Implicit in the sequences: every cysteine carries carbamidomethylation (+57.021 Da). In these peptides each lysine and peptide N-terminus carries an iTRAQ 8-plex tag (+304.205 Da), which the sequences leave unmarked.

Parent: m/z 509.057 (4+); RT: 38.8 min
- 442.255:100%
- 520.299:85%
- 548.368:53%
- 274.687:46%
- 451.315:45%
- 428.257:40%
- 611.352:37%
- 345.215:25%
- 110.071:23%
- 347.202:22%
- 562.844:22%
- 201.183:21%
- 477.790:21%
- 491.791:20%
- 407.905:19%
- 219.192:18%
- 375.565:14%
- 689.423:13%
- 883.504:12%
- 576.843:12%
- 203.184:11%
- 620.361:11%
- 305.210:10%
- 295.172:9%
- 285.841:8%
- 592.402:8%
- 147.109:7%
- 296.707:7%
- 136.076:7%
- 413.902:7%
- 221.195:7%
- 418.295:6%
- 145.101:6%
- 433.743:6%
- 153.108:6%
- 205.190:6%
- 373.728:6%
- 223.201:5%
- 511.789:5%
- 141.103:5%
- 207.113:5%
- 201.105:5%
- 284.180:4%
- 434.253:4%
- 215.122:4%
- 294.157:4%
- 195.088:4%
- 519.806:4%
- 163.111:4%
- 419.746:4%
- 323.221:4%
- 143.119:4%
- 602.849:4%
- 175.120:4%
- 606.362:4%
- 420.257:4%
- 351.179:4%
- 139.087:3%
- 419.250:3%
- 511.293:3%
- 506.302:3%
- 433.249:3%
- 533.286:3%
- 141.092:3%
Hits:
* LRN(+0.98)GHVGISFVPK (secure)
Elemental formula: C79[13C]14H153N25[15N]2O23; Theoretical neutral mass: 2032.2043 Da; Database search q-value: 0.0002; Neutral mass: 2032.199 Da; Residues the ladder does not order: R2-N3, F10-V11
Peak assignments:
y1	451.32
y2	548.37
y2^2	274.69
b1	418.30
b3	689.42
b3^2	345.22
b4^2	373.73
b5	883.50
b5^2	442.26
b5^3	295.17
b6^2	491.79
b7^2	520.30
b7^3	347.20
b8^2	576.84
b9^2	620.36
b9^3	413.90
b5-H2O^2	433.25
b5-NH3^2	433.74
b7-H2O^2	511.29
b7-NH3^2	511.79
b9-H2O^2	611.35
GH internal	195.09
GHV internal	294.16
GHVG internal	351.18
Imm-H	110.07
intact tag	305.21

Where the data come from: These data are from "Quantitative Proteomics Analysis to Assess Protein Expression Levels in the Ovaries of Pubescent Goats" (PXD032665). In terms of species, the sample is from Capra hircus. Sample conditions: strain: Anhui white goat; material: ovary; itraq mix: prepubertal and pubertal ovaries. Proteolysis was carried out with trypsin. The data come from Q Exactive HF.